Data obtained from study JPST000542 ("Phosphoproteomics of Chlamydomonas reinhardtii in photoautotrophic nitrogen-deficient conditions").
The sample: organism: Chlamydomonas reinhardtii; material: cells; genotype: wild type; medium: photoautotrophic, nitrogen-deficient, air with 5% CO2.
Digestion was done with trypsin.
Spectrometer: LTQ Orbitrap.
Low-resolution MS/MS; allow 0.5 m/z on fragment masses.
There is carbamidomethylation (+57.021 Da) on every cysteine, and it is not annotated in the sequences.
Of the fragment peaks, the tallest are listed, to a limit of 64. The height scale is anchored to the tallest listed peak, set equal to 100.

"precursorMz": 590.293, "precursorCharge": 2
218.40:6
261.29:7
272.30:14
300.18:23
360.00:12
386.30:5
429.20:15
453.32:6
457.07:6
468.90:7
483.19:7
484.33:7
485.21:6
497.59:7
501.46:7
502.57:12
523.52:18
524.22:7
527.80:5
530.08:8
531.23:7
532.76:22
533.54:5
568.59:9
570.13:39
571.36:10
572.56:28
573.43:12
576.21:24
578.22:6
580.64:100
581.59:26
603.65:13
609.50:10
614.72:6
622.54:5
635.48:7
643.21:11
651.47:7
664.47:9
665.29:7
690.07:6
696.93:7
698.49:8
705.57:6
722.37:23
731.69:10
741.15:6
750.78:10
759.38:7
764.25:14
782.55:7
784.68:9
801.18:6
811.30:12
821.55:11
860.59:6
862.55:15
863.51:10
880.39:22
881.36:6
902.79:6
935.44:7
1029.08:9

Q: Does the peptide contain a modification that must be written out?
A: Yes, the peptide bears phosphorylation on T4.

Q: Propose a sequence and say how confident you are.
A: {"WLET[Phospho]PLVNK": 0.99}

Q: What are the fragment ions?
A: a2 (272.30), b2 (300.18), b3 (429.20), y5 (570.13), b6-H3PO4 (722.37), y7-H3PO4 (782.55), b7-H3PO4 (821.55), y7 (880.39), y7 isotope (881.36), b8-H3PO4 (935.44)

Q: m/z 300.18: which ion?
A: m/z 300.18 is labelled b2, which refers to the first 2 residues (WL), charge 1+.

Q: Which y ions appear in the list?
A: y5 and y7.

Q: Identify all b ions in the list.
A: b2 and b3.